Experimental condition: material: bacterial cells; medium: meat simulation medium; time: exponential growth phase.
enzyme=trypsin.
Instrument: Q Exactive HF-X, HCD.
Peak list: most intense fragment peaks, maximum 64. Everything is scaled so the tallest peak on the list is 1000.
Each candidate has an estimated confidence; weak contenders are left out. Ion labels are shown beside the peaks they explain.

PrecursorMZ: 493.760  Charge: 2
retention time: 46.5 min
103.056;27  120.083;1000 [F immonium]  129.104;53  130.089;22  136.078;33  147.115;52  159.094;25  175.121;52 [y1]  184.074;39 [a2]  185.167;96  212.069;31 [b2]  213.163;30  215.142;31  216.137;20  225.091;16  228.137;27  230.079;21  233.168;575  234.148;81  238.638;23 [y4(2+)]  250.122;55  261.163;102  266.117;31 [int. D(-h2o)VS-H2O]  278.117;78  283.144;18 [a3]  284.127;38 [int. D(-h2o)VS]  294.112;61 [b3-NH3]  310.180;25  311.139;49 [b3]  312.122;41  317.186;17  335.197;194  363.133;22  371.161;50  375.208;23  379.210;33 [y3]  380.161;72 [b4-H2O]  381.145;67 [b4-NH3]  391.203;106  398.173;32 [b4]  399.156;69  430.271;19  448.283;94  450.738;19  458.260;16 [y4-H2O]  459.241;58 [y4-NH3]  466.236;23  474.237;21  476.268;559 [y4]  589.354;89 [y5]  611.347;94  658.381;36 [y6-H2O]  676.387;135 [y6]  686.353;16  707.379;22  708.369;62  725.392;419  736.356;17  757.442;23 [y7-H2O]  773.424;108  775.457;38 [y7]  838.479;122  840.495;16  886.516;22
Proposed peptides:
* ND(-h2o)VSIPGFR [85%]
Elemental formula: C44H67N13O13 | Cleavages seen: 6 of 8 | Observed mass: 985.505 Da | Residues whose order the peaks leave open: N1-D2, G7-F8